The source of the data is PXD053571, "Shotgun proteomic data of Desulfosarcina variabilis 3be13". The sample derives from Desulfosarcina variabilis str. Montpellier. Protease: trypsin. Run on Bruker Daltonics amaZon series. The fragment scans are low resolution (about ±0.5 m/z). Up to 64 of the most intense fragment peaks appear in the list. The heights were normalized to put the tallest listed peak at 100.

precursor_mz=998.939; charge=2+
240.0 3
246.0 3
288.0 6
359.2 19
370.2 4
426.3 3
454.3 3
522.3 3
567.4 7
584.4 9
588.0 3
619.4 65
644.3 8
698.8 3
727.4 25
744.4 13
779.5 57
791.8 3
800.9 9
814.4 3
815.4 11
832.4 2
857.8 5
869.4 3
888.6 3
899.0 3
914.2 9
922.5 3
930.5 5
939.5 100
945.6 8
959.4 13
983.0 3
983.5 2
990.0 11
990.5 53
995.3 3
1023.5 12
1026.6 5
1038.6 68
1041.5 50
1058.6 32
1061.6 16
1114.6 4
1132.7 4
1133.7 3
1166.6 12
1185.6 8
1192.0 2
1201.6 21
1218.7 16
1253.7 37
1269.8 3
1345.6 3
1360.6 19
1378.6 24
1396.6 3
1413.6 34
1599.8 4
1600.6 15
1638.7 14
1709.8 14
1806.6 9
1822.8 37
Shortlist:
* LGNLWC[Carbamidomethyl]SQVC[Carbamidomethyl]C[Carbamidomethyl]PYALR | 99%
PTMs: carbamidomethylation on C6, carbamidomethylation on C10 and carbamidomethylation on C11
Molecular formula: C86H133N25O24S3
Monoisotopic mass: 1995.9117 Da
Matched intensity: 76%
Cleavages seen: 13 of 15
Measured neutral mass: 1995.863 Da
Labelled peaks:
y3+	359.2
a4+	370.2
y4+	522.3
b5-NH3+	567.4
b5+	584.4
y5+	619.4
b6-NH3+	727.4
b6+	744.4
y6+	779.5
b7-NH3+	814.4
y14++	914.2
y7-NH3+	922.5
y7+	939.5
b8+	959.4
p-H2O++	990.0
y8+	1038.6
b9-NH3+	1041.5
b9+	1058.6
y9+	1166.6
b10-NH3+	1201.6
b10+	1218.7
y10+	1253.7
b11-H2O+	1360.6
b11+	1378.6
y11-NH3+	1396.6
y11+	1413.6
y12+	1599.8
b13+	1638.7
b14+	1709.8
b15+	1822.8